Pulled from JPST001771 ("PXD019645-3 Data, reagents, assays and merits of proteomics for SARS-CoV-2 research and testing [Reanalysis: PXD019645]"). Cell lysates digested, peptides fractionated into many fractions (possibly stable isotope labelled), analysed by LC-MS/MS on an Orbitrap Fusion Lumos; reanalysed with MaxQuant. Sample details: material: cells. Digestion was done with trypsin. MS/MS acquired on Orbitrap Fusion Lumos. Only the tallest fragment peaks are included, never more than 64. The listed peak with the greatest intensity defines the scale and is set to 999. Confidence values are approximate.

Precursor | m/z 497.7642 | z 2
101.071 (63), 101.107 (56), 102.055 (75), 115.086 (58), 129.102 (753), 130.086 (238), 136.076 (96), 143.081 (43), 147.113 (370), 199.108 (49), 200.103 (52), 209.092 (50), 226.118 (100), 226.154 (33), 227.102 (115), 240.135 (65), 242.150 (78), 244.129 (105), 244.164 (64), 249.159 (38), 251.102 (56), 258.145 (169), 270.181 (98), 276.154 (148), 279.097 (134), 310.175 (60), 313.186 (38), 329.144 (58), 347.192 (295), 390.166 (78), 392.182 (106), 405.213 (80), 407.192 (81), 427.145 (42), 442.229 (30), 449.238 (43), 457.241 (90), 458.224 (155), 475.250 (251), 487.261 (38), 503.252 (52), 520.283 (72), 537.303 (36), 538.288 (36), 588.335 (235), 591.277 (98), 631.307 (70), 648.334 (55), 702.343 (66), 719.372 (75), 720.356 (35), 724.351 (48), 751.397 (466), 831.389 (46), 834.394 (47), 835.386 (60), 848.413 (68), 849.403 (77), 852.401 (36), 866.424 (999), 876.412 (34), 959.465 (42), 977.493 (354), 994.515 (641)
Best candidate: KDYLQAEK
Match confidence: 0.99
Modified residues: none | Chemical formula: C44H71N11O15 | Explained intensity: 81% | Measured neutral mass: 993.514 Da
Fragment annotation: 101.071 immonium Q, 101.107 a1, 102.055 immonium E, 129.102 y1-18, 130.086 y1-17, 136.076 immonium Y, 147.113 y1, 200.103 int. QA, 226.118 b2-18, 227.102 b2-17, 242.150 int. LQ, 244.129 b2, 251.102 int. DY-28, 258.145 y2-18, 276.154 y2, 279.097 int. DY, 313.186 int. LQA, 329.144 int. QAE, 347.192 y3, 390.166 b3-17, 392.182 int. DYL, 405.213 int. YLQ, 407.192 b3, 442.229 int. LQAE, 457.241 y4-18, 458.224 y4-17, 475.250 y4, 503.252 b4-17, 588.335 y5, 631.307 b5-17, 648.334 b5, 702.343 b6-17, 719.372 b6, 751.397 y6, 831.389 b7-17, 848.413 b7, 849.403 y7-17, 866.424 y7, 994.515 precursor